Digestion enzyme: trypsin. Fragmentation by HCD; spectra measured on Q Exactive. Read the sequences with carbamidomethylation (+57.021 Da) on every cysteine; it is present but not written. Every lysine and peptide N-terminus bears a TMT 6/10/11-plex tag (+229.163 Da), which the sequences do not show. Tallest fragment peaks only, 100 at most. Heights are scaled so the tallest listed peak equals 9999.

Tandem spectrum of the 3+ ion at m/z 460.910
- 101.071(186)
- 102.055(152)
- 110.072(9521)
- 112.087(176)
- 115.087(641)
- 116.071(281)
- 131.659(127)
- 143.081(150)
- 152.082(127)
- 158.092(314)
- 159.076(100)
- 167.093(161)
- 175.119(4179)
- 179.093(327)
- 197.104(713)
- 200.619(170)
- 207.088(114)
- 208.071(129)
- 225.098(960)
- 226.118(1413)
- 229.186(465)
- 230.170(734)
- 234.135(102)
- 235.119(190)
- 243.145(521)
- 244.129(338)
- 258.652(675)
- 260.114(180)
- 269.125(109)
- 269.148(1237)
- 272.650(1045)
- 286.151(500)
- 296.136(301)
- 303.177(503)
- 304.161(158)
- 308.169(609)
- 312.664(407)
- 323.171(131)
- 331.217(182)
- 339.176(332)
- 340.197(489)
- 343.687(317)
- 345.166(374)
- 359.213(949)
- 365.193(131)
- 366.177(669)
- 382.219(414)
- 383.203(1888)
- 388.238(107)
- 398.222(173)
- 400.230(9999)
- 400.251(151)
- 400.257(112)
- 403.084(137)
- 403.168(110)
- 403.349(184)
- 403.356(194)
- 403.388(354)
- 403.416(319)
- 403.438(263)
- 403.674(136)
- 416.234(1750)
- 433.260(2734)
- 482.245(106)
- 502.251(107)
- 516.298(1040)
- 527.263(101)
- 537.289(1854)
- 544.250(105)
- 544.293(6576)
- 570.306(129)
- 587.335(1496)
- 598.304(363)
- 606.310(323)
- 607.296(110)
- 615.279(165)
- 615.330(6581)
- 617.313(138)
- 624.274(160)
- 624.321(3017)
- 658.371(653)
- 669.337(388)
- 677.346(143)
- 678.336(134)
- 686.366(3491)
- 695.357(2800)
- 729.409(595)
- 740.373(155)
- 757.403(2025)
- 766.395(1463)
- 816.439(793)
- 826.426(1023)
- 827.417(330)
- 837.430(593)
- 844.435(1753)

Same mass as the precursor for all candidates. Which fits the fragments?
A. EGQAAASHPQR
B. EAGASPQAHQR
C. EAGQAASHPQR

Candidate A: EGQAAASHPQR. Series b and y, matched ions: 18 for A, 3 for B and 15 for C.

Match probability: 0.99
What each peak is: 101.071 (imm Q); 102.055 (imm E); 110.072 (imm H); 112.087 (imm R-NH3); 115.087 (int. AA-CO); 143.081 (int. AA); 158.092 (y1-NH3); 159.076 (int. AS); 175.119 (y1); 197.104 (int. SH-CO); 200.619 (y3++); 207.088 (int. SH-H2O); 225.098 (int. SH); 226.118 (int. PQ); 230.170 (intact tag); 235.119 (int. HP); 269.148 (y4++); 286.151 (y2-NH3); 296.136 (int. ASH); 303.177 (y2); 312.664 (y5++); 331.217 (a1); 339.176 (y6-H2O++); 359.213 (b1); 382.219 (y3-H2O); 383.203 (y3-NH3); 388.238 (a2); 398.222 (b2-H2O); 400.230 (y3); 416.234 (b2); 482.245 (b8-H2O++); 516.298 (a3); 527.263 (b3-NH3); 537.289 (y4); 544.293 (b3); 587.335 (a4); 598.304 (b4-NH3); 606.310 (y5-H2O); 607.296 (y5-NH3); 615.330 (b4); 624.321 (y5); 658.371 (a5); 669.337 (b5-NH3); 677.346 (y6-H2O); 678.336 (y6-NH3); 686.366 (b5); 695.357 (y6); 729.409 (a6); 740.373 (b6-NH3); 757.403 (b6); 766.395 (y7); 816.439 (a7); 826.426 (b7-H2O); 827.417 (b7-NH3); 837.430 (y8); 844.435 (b7)